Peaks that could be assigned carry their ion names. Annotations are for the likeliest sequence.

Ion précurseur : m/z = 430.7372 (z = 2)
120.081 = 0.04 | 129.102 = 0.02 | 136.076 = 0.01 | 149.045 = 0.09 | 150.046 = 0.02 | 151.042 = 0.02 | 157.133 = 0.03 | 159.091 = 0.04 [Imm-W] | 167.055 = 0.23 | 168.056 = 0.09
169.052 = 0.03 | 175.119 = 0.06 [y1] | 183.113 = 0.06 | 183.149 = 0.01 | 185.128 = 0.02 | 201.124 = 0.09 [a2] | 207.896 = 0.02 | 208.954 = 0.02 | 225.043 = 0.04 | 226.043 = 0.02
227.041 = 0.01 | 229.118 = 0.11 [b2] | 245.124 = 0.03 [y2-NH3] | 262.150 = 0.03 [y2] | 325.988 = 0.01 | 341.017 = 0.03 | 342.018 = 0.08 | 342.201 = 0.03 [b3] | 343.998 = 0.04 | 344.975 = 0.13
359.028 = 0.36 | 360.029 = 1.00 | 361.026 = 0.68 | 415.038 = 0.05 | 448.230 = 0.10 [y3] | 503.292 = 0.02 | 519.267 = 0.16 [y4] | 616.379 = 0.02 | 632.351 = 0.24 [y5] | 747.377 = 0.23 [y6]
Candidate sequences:
1. IDLAWSR: almost certain, 99%
Formula: C39H61N11O11
Mass error: +5.4 ppm
Neutral mass: 859.460 Da
Order taken from the database: none

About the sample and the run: The peptides result from digestion with trypsin. Measured on Q Exactive (HCD).